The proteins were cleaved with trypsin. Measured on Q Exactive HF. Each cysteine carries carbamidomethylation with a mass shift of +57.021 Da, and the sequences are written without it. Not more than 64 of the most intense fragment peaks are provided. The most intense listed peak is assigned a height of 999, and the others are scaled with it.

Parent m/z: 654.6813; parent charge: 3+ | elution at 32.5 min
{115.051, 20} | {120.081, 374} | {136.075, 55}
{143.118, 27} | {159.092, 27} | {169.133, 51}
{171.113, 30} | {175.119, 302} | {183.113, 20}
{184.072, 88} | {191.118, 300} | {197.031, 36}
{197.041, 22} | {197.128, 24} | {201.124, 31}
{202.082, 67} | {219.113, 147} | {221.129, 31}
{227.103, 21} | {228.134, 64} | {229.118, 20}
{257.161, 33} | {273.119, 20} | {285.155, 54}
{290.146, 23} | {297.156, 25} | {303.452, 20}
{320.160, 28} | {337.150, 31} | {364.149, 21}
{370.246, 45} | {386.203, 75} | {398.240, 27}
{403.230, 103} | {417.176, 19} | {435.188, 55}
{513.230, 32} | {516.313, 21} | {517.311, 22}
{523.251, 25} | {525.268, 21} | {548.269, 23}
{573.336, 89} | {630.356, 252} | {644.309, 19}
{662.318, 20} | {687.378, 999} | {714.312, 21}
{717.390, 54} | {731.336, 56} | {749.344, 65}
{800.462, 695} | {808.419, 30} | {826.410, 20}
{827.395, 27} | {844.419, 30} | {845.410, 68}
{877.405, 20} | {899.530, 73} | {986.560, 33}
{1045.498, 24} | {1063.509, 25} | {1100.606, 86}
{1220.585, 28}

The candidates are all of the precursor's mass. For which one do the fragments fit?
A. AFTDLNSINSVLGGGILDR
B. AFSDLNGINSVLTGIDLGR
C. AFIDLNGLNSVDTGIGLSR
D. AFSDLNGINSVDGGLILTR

Option: A; peptide: AFTDLNSINSVLGGGILDR.

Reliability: almost certain
Peak labels: internal-GG = 115.051, immonium F = 120.081, internal-LG-CO = 143.118, internal-LG = 171.113, y1 = 175.119, internal-SI-H2O = 183.113, internal-NS-H2O = 184.072, a2 = 191.118, internal-SI = 201.124, internal-NS = 202.082, b2 = 219.113, internal-LN = 228.134, internal-DL = 229.118, y2-NH3 = 273.119, internal-LGGG = 285.155, y2 = 290.146, b3 = 320.160, internal-FTD = 364.149, y3-NH3 = 386.203, y3 = 403.230, b4-H2O = 417.176, b4 = 435.188, y4 = 516.313, b5 = 548.269, y5 = 573.336, y6 = 630.356, b6-H2O = 644.309, b6 = 662.318, y7 = 687.378, b7-H2O = 731.336, b7 = 749.344, y8 = 800.462, b8-H2O = 844.419, b8-NH3 = 845.410, y9 = 899.530, y10 = 986.560, b10-H2O = 1045.498, b10 = 1063.509, y11 = 1100.606